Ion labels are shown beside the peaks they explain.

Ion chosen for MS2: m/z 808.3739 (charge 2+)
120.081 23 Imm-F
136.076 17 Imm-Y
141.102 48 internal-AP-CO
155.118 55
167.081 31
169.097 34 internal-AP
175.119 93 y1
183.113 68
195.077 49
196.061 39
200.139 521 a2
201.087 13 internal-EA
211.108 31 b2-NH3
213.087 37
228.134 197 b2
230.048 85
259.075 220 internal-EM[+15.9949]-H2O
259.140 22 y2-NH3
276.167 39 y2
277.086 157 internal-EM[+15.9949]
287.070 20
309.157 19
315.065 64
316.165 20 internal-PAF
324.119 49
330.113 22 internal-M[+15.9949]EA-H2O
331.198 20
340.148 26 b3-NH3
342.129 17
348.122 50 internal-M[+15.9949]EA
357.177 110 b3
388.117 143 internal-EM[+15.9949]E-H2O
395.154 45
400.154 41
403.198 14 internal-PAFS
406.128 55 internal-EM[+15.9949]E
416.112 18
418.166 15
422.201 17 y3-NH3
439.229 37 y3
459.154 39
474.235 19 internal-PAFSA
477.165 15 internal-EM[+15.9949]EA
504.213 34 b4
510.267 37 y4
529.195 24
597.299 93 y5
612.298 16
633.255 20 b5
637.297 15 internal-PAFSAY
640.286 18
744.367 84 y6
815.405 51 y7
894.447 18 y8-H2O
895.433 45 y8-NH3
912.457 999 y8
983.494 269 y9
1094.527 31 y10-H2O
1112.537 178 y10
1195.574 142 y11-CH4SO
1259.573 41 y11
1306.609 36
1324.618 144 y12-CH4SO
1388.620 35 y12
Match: NIEM[+15.9949]EAPAFSAYTR (very high, 99%)
Modifications: oxidation on M4 | Molecular formula: C70H106N18O24S | Theoretical neutral mass: 1614.7348 Da | Mass error: -1.0 ppm | Matched intensity: 84% | Bonds covered: 12 of 13 | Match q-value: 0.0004 | Observed mass: 1614.733 Da | Residues whose order the peaks leave open: N1-I2

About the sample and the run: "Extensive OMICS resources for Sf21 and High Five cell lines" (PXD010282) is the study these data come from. The study's record names Spodoptera frugiperda and Trichoplusia ni. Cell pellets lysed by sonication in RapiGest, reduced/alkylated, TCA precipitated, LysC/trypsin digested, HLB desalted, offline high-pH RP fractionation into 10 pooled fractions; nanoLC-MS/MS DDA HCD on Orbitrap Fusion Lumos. Experimental condition: strain: Sf21; material: cells; extract: tryptic peptides, high pH reversed-phase prefractionated; method: MaxQuant Andromeda peak list, HCD FTMS. The digest was prepared with trypsin. Peaks come from MaxQuant's processed lists, in which most multiply charged fragments are given as 1+.